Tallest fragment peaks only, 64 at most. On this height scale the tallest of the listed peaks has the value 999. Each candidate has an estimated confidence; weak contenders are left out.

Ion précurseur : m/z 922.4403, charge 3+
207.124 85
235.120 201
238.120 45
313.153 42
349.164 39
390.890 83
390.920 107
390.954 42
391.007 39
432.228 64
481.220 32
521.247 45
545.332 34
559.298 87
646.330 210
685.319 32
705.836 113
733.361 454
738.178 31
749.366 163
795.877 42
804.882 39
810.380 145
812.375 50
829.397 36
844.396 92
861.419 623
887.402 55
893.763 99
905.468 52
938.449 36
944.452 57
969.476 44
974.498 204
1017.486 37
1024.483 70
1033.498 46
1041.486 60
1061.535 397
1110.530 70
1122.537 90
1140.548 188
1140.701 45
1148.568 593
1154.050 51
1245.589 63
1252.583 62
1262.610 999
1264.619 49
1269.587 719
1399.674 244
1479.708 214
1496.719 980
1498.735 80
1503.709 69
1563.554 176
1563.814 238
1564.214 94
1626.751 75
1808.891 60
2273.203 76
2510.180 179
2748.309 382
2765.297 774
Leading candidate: SPAGFSHQQTVEPHNSSIQSSGAAQGR - 0.99
Theoretical neutral mass: 2764.2913 Da; Precursor mass error: +2.8 ppm; Intensity explained: 75%; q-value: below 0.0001; Source protein: DNA polymerase III subunit gamma/tau (dnaX, A0A0B7GUA2); Residues: 393-419; Observed mass: 2764.299 Da; Residues whose order the peaks leave open: S1-A3, F5-Q8, Q9-T10, G22-R27
Fragment ions:
int PH-CO 207.124
int PH 235.120
b3-H2O 238.120
b4 313.153
int PHN 349.164
int SHQQ 481.220
b10++ 521.247
y6 559.298
y7 646.330
y8 733.361
y16-NH3++ 804.882
b8 812.375
y9-NH3 844.396
y9 861.419
b17-H2O++ 887.402
b18-NH3++ 944.452
y10 974.498
b10 1041.486
y11 1061.535
b11-H2O 1122.537
b11 1140.548
y12 1148.568
y13-NH3 1245.589
b12-NH3 1252.583
y13 1262.610
b12 1269.587
y14 1399.674
y15-NH3 1479.708
y15 1496.719
b14 1503.709
y24 2510.180
prec 2765.297

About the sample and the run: Sample details: organism: Treponema phagedenis; material: cell pellet. The proteins had been digested by trypsin. Source instrument: Q Exactive.